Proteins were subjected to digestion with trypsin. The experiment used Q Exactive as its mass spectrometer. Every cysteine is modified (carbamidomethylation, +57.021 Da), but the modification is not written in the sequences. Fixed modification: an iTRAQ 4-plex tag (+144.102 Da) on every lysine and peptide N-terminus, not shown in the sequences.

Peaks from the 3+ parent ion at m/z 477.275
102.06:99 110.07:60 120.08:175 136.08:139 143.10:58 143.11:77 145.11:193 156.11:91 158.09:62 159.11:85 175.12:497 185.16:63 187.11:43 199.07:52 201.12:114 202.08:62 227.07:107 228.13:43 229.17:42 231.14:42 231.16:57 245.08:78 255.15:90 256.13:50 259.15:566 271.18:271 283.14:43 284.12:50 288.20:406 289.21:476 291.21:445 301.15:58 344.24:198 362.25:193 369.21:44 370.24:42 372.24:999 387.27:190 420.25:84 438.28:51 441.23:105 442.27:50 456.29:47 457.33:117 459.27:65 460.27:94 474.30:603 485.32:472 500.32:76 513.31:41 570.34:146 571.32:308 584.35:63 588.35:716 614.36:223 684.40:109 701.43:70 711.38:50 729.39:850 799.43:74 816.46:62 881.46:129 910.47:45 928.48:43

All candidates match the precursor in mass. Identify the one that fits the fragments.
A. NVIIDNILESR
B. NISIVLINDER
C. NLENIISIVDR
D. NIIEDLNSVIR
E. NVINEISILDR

Option D.

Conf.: 99%
Peaks accounted for:
ion	m/z
b2	372.24
b5	729.39
y5	588.35
y4	474.30
b1	259.15
y1	175.12
b3	485.32
y2	288.20
y5-NH3	571.32
y2-NH3	271.18
b4	614.36
a2	344.24
intact tag	145.11
y3	387.27
y5-H2O	570.34
a3	457.33
y6-NH3	684.40
int. ED-H2O	227.07
E immonium	102.06
int. SV-CO	159.11
int. ED	245.08
y7-NH3	799.43
y6	701.43
int. NS	202.08
y7	816.46
y1-NH3	158.09
int. NSV	301.15
a1	231.16
b5-H2O	711.38
y4-H2O	456.29
y8-NH3	928.48
int. SV	187.11
int. NSV-H2O	283.14
int. LN	228.13
y3-NH3	370.24